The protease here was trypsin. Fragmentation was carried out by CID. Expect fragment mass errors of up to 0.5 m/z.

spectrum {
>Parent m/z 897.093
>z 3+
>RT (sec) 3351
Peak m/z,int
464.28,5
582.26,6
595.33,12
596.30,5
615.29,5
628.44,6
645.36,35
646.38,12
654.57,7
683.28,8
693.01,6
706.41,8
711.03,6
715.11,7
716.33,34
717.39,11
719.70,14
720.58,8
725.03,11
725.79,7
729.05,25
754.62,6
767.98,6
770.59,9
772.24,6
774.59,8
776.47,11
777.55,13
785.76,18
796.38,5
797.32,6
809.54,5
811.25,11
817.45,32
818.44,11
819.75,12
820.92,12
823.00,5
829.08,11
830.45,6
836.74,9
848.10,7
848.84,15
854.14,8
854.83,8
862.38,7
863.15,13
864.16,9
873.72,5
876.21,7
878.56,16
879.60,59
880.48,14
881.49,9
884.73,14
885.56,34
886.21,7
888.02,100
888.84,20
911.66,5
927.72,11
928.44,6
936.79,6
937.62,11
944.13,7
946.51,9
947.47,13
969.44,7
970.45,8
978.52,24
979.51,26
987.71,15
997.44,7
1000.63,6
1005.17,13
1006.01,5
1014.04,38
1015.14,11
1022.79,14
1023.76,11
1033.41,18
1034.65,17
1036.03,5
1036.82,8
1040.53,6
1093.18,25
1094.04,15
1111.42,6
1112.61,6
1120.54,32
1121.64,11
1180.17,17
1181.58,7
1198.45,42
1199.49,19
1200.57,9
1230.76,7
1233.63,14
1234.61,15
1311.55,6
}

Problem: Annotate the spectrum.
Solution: [(645.36, "y6"), (716.33, "y7"), (817.45, "y8"), (946.51, "y9"), (1033.41, "y10"), (1120.54, "y11"), (1233.63, "y12"), (1036.03, "y20^2"), (1093.18, "y21^2"), (1180.17, "y22^2"), (1230.76, "y23^2"), (829.08, "b16^2"), (987.71, "b19^2"), (1014.04, "b20-H2O^2"), (729.05, "b14^2 or y21^3"), (646.38, "y6 iso1"), (717.39, "y7 iso1"), (818.44, "y8 iso1"), (1121.64, "y11 iso1")]

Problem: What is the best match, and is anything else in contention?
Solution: AGTTC(pam)NNAETTHAILSSETAPNSTVK (0.85)